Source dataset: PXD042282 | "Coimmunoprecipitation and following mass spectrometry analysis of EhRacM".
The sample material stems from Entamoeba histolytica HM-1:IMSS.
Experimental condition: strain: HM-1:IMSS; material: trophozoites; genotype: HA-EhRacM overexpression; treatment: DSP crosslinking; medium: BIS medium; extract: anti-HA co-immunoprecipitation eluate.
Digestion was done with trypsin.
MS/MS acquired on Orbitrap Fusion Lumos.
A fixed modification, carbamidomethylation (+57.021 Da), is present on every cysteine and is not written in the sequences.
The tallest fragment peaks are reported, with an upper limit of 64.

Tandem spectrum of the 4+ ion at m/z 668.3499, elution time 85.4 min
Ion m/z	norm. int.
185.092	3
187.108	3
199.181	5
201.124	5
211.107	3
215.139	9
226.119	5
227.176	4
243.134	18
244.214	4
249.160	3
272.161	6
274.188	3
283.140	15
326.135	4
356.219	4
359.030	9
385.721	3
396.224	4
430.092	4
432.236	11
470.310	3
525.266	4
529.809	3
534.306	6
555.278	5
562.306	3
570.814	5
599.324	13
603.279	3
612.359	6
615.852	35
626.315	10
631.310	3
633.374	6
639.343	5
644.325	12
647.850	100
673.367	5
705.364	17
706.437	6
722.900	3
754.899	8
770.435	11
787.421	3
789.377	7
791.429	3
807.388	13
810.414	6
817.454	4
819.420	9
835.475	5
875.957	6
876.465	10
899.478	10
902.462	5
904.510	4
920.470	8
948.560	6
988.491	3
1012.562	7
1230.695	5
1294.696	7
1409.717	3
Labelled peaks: 274.188 = y2 +VR, 534.306 = y4 +M[Oxidation]L, 633.374 = y5 +V, 770.435 = y6 +H, 385.721 = y6^2, 899.478 = y7 +E, 1012.562 = y8 +L, 570.814 = y9^2 +Q, 599.324 = y10^2 +G, 1294.696 = y11 +P, 647.850 = y11^2, 432.236 = y11^3, 1409.717 = y12 +D, 705.364 = y12^2, 754.899 = y13^2 +V, 819.420 = y14^2 +E, 875.957 = y15^2 +L, 272.161 = b3 +SAL, 644.325 = b7, 807.388 = b8 +Y, 920.470 = b9 +L, 470.310 = y4-64, 706.437 = y6-64, 835.475 = y7-64, 948.560 = y8-64, 562.306 = y9-17^2, 1230.695 = y11-64, 615.852 = y11-64^2, 639.343 = y11-17^2, 673.367 = y12-64^2, 722.900 = y13-64^2, 787.421 = y14-64^2, 810.414 = y14-18^2, 555.278 = b6-18, 626.315 = b7-18, 789.377 = b8-18, 902.462 = b9-18, 199.181 = int LL-28, 215.139 = int LE-28, 227.176 = int LL, 243.134 = int LE, 283.140 = int PGQ, 356.219 = int LLE, 396.224 = int PGQL, 525.266 = int PGQLE, 876.465 = y15^2 isotope
Likeliest peptide: SALETAAYLLEVDPGQLEHVM[Oxidation]LVR - high
Modifications: oxidation on M21; Formula: C118H192N30O38S; Calculated mass: 2669.3735 Da; Precursor error: -1.1 ppm; Intensity explained: 86%; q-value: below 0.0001; From protein: Unconventional myosin IB (EHI_110810, C4LUC7); Position in protein: 314-337; Organism: Entamoeba histolytica; Neutral mass: 2669.370 Da; Order not fixed by the main ion series: S1-L3, E4-A7, M21-L22, V23-R24